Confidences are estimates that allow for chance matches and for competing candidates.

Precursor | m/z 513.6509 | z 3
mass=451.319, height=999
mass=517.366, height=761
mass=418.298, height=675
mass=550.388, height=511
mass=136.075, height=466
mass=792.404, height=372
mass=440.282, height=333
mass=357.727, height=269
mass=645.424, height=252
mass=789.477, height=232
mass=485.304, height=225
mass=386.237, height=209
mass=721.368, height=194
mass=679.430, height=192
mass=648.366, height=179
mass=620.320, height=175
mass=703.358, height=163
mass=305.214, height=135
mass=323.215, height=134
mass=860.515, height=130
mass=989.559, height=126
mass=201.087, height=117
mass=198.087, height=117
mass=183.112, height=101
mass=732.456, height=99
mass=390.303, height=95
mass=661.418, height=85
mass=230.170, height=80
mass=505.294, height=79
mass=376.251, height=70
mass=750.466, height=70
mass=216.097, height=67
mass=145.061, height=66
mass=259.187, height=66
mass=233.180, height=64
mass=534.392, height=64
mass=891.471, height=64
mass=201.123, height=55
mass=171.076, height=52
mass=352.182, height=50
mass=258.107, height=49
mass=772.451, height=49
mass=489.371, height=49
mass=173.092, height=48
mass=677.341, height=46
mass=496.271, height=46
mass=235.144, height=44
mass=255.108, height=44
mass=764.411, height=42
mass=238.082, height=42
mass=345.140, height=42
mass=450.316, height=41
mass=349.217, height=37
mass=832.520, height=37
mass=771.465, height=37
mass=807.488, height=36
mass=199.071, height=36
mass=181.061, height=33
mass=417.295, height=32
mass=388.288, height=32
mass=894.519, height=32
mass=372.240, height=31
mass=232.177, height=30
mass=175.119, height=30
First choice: [+304.2071]-LVQSGAEVK[+304.2071] 99%
PTMs: a TMTpro tag on the N-terminus and a TMTpro tag on K9 | Molecular formula: C56[13C]14H121N13[15N]4O20 | Calculated monoisotopic mass: 1537.9325 Da | Error: -1.0 ppm | Explained intensity: 56% | Cleavages seen: 8 of 8 | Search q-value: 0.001 | Cleavage: one end was not made by the enzyme
Matched peaks:
mass=451.319, height=999 = y1
mass=517.366, height=761 = b2
mass=418.298, height=675 = b1
mass=550.388, height=511 = y2
mass=136.075, height=466 = ?
mass=792.404, height=372 = ?
mass=440.282, height=333 = ?
mass=357.727, height=269 = ?
mass=645.424, height=252 = b3
mass=789.477, height=232 = b5
mass=485.304, height=225 = ?
mass=386.237, height=209 = ?
mass=721.368, height=194 = ?
mass=679.430, height=192 = y3
mass=648.366, height=179 = ?
mass=620.320, height=175 = ?
mass=703.358, height=163 = ?
mass=305.214, height=135 = tag ion
mass=323.215, height=134 = ?
mass=860.515, height=130 = b6
mass=989.559, height=126 = b7
mass=201.087, height=117 = internal AE
mass=198.087, height=117 = internal QS-H2O
mass=183.112, height=101 = ?
mass=732.456, height=99 = b4
mass=390.303, height=95 = a1
mass=661.418, height=85 = y3-H2O
mass=230.170, height=80 = ?
mass=505.294, height=79 = ?
mass=376.251, height=70 = ?
mass=750.466, height=70 = y4
mass=216.097, height=67 = internal QS
mass=145.061, height=66 = internal SG
mass=259.187, height=66 = ?
mass=233.180, height=64 = ?
mass=534.392, height=64 = ?
mass=891.471, height=64 = ?
mass=201.123, height=55 = ?
mass=171.076, height=52 = ?
mass=352.182, height=50 = ?
mass=258.107, height=49 = internal GAE
mass=772.451, height=49 = b5-NH3
mass=489.371, height=49 = a2
mass=173.092, height=48 = internal AE-CO
mass=677.341, height=46 = ?
mass=496.271, height=46 = ?
mass=235.144, height=44 = ?
mass=255.108, height=44 = ?
mass=764.411, height=42 = ?
mass=238.082, height=42 = ?
mass=345.140, height=42 = internal SGAE
mass=450.316, height=41 = ?
mass=349.217, height=37 = ?
mass=832.520, height=37 = a6
mass=771.465, height=37 = b5-H2O
mass=807.488, height=36 = y5
mass=199.071, height=36 = ?
mass=181.061, height=33 = ?
mass=417.295, height=32 = ?
mass=388.288, height=32 = ?
mass=894.519, height=32 = y6
mass=372.240, height=31 = ?
mass=232.177, height=30 = ?
mass=175.119, height=30 = ?

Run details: The sample is from Homo sapiens. Digestion was done with trypsin. Instrument used: Orbitrap Exploris 480. Fragmentation used: HCD.